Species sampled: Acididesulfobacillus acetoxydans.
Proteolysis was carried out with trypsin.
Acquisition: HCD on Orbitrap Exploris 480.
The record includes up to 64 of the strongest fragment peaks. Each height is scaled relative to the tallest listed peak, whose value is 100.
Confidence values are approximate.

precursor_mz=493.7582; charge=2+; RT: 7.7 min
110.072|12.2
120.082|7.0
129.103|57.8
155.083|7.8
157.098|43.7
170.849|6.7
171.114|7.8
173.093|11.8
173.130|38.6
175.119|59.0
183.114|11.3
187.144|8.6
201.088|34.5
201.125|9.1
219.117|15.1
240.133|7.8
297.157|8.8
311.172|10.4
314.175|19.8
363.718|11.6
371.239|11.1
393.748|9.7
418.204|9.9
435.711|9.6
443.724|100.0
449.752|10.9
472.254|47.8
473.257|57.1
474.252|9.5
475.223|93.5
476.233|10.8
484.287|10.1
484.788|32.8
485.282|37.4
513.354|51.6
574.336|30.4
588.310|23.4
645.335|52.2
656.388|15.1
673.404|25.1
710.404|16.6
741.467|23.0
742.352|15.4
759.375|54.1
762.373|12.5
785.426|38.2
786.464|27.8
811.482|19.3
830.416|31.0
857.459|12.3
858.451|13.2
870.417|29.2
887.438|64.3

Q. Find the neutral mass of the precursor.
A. 985.502 Da; that is (m/z − 1.00728) times 2.

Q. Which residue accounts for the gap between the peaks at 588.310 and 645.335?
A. gap=57.025; residue=glycine (G); residue mass=57.021

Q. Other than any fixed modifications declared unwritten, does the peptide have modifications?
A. None.

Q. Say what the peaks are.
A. {"y(1)": 175.12, "y(3)": 418.20, "y(4)": 475.22, "y(5)": 588.31, "y(6)": 645.34, "y(7)": 759.38, "y(8)": 830.42, "y(9)": 887.44, "b(2)": 157.10, "y(7)-NH3": 742.35, "y(9)-NH3": 870.42, "y(9)-NH3^2": 435.71, "a(2)": 129.10}

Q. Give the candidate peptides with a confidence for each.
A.
  VGANGLGQDR 99%